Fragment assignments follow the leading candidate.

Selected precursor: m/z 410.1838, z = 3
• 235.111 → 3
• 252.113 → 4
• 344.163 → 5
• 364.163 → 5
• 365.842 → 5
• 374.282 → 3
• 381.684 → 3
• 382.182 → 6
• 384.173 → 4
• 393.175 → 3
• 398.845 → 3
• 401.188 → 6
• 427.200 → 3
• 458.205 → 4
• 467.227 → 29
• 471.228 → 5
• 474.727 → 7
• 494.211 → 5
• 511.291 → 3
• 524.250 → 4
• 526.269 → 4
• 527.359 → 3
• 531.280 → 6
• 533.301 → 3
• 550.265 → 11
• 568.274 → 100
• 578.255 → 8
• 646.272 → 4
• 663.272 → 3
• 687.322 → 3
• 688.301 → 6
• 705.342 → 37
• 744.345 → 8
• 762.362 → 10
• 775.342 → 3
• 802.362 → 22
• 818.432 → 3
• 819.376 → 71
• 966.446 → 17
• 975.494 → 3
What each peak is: y3 467.227; y4 568.274; y5 705.342; y6 762.362; y6²⁺ 381.684; y7 819.376; y8 966.446; y4-H2O 550.265; y5-H2O 687.322; y5-NH3 688.301; y5-H2O²⁺ 344.163; y6-H2O 744.345; y7-NH3 802.362; y7-H2O²⁺ 401.188; y8-H2O²⁺ 474.727; a2 235.111; a3 382.182
Proposed peptide: DFFGGHTYER
How sure: 99%
PTMs: none | Elemental formula: C56H73N15O17 | Theoretical neutral mass: 1227.5309 Da | Share of listed intensity explained: 79% | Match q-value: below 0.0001 | Precursor neutral mass: 1227.530 Da | Order taken from the database: D1-F2, Y8-R10

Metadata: Organism of origin: Phytophthora nicotianae. Sample conditions: material: zoospore flagella membrane fraction; time: zoospore stage; medium: V8 liquid medium, then 2% water agar for 7 days, zoospores released in water; extract: membrane-enriched (Mem-PER), SDS-PAGE gel band in-gel tryptic digest. Protease used: trypsin. The spectra were recorded on timsTOF Pro.